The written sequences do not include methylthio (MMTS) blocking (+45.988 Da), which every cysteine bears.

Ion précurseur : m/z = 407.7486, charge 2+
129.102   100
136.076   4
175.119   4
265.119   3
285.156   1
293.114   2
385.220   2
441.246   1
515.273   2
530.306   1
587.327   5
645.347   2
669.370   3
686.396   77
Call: KAAAAAK[Formyl]R
Confidence: 0.35
Other candidates: something unlisted (0.65)
Marked peaks: y1 = 175.119, AAAA internal = 285.156, y3-NH3 = 385.220, y7-NH3 = 669.370, y7 = 686.396

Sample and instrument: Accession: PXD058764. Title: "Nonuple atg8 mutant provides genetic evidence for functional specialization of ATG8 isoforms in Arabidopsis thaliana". The sample under study is from Arabidopsis thaliana. Sample details: strain: Col-0; material: seedlings, 7-day-old; extract: streptavidin pull-down of biotinylated proteins, on-bead trypsin digest. Peptides were produced with trypsin as the protease. MS/MS on Orbitrap Exploris 480, fragmentation by HCD.